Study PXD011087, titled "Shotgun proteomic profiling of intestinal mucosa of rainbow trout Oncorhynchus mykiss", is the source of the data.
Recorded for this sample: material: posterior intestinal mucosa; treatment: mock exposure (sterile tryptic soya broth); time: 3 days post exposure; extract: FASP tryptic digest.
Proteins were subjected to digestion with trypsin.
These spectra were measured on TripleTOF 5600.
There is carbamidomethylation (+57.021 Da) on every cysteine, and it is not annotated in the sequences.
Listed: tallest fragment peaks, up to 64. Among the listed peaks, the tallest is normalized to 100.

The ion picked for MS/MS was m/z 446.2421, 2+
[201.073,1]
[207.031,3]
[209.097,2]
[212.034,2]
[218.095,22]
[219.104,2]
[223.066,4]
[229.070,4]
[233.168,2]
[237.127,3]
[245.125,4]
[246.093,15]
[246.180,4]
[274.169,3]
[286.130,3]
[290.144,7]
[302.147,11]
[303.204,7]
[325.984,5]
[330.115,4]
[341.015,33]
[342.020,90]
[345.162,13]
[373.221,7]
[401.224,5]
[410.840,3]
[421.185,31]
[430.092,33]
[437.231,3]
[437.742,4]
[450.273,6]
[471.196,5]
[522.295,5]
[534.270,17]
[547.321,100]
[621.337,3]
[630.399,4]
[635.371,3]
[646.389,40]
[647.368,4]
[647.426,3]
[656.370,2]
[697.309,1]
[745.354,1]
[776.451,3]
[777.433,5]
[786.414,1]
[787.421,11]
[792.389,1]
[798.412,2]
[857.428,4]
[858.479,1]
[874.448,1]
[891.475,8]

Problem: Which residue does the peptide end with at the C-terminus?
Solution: Lysine, K.

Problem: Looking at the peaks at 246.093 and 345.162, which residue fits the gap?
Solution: Observed 99.069, residue mass 99.068, matched to valine (V).

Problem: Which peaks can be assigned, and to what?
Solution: 218.095 a2, 246.093 b2, 246.180 y2, 274.169 y5++, 303.204 y3, 345.162 b3, 437.231 parent-H2O++, 450.273 y4, 547.321 y5, 646.389 y6, 777.433 y7, 891.475 parent

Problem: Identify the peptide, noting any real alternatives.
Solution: NMVPFGVK - 0.99